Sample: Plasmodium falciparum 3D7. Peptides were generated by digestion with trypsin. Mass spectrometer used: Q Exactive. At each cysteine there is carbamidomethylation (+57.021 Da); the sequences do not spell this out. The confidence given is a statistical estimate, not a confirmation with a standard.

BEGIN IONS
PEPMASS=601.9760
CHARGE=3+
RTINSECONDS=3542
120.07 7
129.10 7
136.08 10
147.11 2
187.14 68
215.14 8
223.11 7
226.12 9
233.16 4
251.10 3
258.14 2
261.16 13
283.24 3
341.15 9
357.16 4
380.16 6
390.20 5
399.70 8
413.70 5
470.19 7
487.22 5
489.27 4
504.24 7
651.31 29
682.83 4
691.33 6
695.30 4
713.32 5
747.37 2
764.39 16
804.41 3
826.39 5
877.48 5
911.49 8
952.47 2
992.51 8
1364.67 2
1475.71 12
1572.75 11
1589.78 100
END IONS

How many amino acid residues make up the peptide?
15 residues long.

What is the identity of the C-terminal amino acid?
Lysine, K.

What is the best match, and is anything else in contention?
1. TIPQDEKDILFNNEK: secure, 99%

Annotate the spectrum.
m/z 147.11: y1
m/z 390.20: y3
m/z 504.24: y4
m/z 651.31: y5
m/z 764.39: y6
m/z 877.48: y7
m/z 992.51: y8
m/z 1364.67: y11
m/z 682.83: y11^2
m/z 1589.78: y13
m/z 215.14: b2
m/z 129.10: y1-H2O
m/z 258.14: y2-H2O
m/z 487.22: y4-NH3
m/z 747.37: y6-NH3
m/z 1475.71: y12-NH3
m/z 1572.75: y13-NH3
m/z 187.14: a2
m/z 226.12: int. PQ
m/z 341.15: int. PQD
m/z 470.19: int. PQDE
m/z 489.27: int. DILF

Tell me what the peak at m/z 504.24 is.
m/z 504.24: y4, the last 4 residues (NNEK), charge 1+.

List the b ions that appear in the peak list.
b2.